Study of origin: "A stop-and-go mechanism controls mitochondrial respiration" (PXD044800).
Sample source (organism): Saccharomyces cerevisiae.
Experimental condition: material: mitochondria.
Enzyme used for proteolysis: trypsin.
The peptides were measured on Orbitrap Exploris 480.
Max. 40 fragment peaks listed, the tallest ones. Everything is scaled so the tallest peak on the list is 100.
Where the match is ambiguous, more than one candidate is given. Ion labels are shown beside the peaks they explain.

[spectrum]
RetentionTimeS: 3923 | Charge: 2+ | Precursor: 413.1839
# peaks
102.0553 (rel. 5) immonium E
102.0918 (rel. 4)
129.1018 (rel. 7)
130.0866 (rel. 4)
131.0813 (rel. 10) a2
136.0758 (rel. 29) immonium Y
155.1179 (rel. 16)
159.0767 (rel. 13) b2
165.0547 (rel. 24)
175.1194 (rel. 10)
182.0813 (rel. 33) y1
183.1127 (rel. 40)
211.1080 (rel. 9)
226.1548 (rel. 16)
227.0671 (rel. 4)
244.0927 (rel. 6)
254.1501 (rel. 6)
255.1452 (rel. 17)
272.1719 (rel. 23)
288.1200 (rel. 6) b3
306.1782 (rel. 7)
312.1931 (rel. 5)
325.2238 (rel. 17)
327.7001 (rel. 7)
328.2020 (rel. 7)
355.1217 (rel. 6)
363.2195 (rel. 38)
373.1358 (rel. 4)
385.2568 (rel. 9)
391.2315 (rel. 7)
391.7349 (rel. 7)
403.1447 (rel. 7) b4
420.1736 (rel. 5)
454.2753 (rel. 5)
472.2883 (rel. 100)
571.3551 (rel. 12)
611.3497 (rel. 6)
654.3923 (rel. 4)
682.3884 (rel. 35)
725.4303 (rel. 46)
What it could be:
1) SAEDQLY: likely
Neutral mass: 824.353 Da